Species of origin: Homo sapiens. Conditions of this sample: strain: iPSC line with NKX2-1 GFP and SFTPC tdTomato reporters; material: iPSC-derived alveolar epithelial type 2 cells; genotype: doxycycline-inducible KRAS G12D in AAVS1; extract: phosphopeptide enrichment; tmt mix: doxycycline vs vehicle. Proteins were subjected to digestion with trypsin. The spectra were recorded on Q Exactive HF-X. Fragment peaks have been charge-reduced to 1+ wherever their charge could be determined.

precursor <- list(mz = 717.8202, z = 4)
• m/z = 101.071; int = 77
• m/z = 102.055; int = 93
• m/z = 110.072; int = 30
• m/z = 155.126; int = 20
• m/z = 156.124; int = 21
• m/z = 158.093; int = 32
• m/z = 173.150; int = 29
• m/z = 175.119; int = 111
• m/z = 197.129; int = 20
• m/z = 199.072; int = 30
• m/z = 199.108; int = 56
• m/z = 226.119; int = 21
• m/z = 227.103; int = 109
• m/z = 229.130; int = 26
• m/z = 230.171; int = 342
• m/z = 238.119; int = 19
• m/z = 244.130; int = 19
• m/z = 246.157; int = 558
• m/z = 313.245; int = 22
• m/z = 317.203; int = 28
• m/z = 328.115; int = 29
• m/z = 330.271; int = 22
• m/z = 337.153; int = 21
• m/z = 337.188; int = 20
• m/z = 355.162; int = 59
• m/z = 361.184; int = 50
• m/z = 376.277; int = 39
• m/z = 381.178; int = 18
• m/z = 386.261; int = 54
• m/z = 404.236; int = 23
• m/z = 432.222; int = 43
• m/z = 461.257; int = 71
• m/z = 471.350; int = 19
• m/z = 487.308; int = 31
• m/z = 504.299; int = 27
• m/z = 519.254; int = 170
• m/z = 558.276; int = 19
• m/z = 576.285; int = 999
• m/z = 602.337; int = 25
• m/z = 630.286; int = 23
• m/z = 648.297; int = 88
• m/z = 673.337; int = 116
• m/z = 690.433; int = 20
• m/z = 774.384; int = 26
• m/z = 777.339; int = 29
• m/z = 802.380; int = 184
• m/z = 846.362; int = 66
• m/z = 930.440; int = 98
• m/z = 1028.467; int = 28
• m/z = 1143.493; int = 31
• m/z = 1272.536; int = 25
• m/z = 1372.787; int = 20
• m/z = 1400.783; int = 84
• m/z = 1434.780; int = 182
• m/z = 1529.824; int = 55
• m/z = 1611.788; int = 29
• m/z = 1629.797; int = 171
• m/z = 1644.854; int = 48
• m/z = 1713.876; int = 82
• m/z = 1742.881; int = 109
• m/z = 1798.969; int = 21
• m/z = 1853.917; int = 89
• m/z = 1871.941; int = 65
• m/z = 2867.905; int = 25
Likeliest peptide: (+229.16)-SSGDPEQIK(+229.16)EDS(+79.97)LS(+79.97)EESADAR [0.99]
Elemental formula: C105[13C]8H186N28[15N]2O52P2 | Calculated mass: 2867.2517 Da | Bond coverage: 17 of 20 | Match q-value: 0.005 | Taxon: Homo sapiens | Precursor neutral mass: 2867.252 Da
Fragment ions: 175.119 y1 +R, 246.157 y2 +A, 361.184 y3 +D, 432.222 y4 +A, 519.254 y5 +S, 648.297 y6 +E, 777.339 y7 +E, 317.203 b1 +(+229.16)-S, 404.236 b2 +S, 461.257 b3 +G, 576.285 b4 +D, 673.337 b5 +P, 802.380 b6 +E, 930.440 b7 +Q, 1400.783 b9 +IK(+229.16), 1529.824 b10 +E, 1644.854 b11 +D, 158.093 y1-NH3, 229.130 y2-NH3, 630.286 y6-H2O, 846.362 y8-H3PO4, 558.276 b4-H2O, 1713.876 b12-H3PO4, 774.384 a6, 1372.787 a9, 199.108 int PE-CO, 227.103 int PE, 337.153 int PEQ-H2O, 355.162 int PEQ, 471.350 int IK(+229.16), 487.308 int K(+229.16)E, 602.337 int K(+229.16)ED, 101.071 imm(Q), 102.055 imm(E), 230.171 intact tag